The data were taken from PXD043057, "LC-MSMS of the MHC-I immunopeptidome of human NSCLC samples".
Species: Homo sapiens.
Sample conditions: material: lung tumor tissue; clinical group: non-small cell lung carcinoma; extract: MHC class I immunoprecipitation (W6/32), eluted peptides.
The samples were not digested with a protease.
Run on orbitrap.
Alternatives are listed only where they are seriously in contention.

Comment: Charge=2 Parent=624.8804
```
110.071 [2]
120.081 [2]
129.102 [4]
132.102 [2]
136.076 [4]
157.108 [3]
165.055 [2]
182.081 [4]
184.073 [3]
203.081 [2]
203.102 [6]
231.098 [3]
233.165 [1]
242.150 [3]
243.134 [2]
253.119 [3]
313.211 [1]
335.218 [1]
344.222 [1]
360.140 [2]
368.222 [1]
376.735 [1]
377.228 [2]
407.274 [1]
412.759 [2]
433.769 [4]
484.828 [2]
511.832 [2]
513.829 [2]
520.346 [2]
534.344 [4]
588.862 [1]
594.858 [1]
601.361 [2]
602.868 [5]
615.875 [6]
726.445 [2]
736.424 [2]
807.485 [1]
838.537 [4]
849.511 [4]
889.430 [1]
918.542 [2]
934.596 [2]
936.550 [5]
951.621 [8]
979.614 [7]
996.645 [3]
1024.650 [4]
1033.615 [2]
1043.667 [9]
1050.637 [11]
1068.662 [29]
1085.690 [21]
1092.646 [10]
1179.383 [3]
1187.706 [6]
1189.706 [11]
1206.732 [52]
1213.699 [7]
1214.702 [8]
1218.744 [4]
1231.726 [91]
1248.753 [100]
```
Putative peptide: RRSLRTILAY
Probability: 90%
Also possible: none in contention
Calculated mass: 1247.7462 Da | Precursor error: +0.0 ppm | Backbone bonds with an ion: 6 of 9 | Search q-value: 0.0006 | Protein: Dedicator of cytokinesis protein 8 (DOCK8, Q8NF50) | Location: 1571-1580 | Taxon: Homo sapiens | Observed mass: 1247.746 Da | Residues whose order the peaks leave open: L4-R5, T6-L8
Peak identities:
```
110.071 [2] none
120.081 [2] none
129.102 [4] none
132.102 [2] none
136.076 [4] immonium Y
157.108 [3] none
165.055 [2] none
182.081 [4] y1
184.073 [3] none
203.081 [2] none
203.102 [6] none
231.098 [3] none
233.165 [1] none
242.150 [3] none
243.134 [2] none
253.119 [3] y2
313.211 [1] b2
335.218 [1] b5²⁺
344.222 [1] none
360.140 [2] none
368.222 [1] none
376.735 [1] b6-H2O²⁺
377.228 [2] b6-NH3²⁺
407.274 [1] none
412.759 [2] none
433.769 [4] b7-NH3²⁺
484.828 [2] none
511.832 [2] none
513.829 [2] none
520.346 [2] none
534.344 [4] b9²⁺
588.862 [1] none
594.858 [1] none
601.361 [2] none
602.868 [5] none
615.875 [6] precursor-H2O²⁺
726.445 [2] none
736.424 [2] none
807.485 [1] none
838.537 [4] none
849.511 [4] y7
889.430 [1] none
918.542 [2] y8-H2O
934.596 [2] none
936.550 [5] y8
951.621 [8] none
979.614 [7] b8-NH3
996.645 [3] b8
1024.650 [4] none
1033.615 [2] none
1043.667 [9] none
1050.637 [11] none
1068.662 [29] none
1085.690 [21] none
1092.646 [10] y9
1179.383 [3] none
1187.706 [6] none
1189.706 [11] none
1206.732 [52] none
1213.699 [7] none
1214.702 [8] none
1218.744 [4] none
1231.726 [91] none
1248.753 [100] precursor
```